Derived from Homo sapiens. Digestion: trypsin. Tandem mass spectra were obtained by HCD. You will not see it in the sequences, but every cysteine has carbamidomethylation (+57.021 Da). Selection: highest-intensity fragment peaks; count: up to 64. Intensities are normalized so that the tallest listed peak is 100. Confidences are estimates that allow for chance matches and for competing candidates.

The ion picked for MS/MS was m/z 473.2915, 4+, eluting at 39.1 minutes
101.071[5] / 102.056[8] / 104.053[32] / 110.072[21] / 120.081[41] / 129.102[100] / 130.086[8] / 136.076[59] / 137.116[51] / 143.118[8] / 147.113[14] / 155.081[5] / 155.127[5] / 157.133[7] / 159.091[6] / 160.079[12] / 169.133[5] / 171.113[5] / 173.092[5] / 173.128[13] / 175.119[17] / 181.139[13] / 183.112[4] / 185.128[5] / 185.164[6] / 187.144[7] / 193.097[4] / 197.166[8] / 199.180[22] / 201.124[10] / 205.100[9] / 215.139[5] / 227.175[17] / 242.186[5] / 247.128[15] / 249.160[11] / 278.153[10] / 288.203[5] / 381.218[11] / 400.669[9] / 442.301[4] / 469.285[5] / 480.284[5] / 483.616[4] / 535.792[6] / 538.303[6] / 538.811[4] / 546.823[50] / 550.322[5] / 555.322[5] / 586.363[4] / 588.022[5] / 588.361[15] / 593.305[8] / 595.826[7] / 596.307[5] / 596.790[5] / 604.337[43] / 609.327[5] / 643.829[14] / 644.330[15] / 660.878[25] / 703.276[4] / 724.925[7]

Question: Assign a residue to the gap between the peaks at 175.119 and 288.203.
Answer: Gap 113.084: leucine or isoleucine (L/I), residue mass 113.084.

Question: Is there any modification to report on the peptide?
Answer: Yes. To report: deamidation on N7.

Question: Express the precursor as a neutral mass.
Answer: The m/z less the proton mass (1.00728), all multiplied by 4, is 1889.137 Da.

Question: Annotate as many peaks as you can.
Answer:
* 175.119 = y1 +R
* 288.203 = y2 +L
* 586.363 = y5 +QGI
* 546.823 = y10++
* 604.337 = y11++ +N(+0.98)
* 660.878 = y12++ +L
* 724.925 = y13++ +K
* 483.616 = y13+++
* 550.322 = y15+++ +SL
* 588.022 = y16+++ +L
* 242.186 = b2 +KL
* 442.301 = b4 +SL
* 538.303 = y10-NH3++
* 595.826 = y11-NH3++
* 101.071 = imm. Q
* 110.072 = imm. H

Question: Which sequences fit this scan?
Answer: KLSLKLN(+0.98)GGRHVQGILR (almost certain, 99%)